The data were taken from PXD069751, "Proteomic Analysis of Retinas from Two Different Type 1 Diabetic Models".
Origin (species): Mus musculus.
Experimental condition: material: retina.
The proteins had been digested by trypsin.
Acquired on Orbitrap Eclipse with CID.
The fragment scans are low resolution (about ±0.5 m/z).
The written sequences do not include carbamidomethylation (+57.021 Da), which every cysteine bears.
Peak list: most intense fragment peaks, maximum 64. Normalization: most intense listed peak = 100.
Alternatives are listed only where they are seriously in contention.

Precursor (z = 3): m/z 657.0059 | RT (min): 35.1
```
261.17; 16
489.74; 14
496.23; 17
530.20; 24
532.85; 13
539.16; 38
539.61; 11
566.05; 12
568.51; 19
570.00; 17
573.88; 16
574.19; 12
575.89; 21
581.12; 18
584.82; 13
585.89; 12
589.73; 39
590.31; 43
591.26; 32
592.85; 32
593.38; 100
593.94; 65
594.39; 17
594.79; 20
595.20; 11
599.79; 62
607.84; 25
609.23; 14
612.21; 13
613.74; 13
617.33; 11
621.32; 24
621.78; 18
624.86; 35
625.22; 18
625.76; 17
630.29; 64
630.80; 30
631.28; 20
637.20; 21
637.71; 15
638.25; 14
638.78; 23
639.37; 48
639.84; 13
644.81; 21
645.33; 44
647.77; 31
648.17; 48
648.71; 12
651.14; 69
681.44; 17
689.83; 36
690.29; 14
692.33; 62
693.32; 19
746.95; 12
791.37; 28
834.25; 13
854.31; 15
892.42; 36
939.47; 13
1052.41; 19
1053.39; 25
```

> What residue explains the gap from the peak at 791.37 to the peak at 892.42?
The observed gap, 101.05, agrees with the residue mass of threonine (T), 101.05.

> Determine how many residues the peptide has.
Residue count: 18.

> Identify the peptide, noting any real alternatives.
FHGEPIPVTVTVTNNTDK, near certain, 99%

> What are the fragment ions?
b9²⁺ at 489.74; y9²⁺ at 496.23; b10²⁺ at 539.16; y5-NH3 at 574.19; b11²⁺ at 590.31; b12²⁺ at 639.37; y12²⁺ at 645.33; p-H2O³⁺ at 651.14; b13²⁺ at 689.83; y6 at 692.33; y6 13C at 693.32; b14²⁺ at 746.95; y7 at 791.37; b16²⁺ at 854.31; y8 at 892.42

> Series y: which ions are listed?
y6, y7, y8, y9 and y12.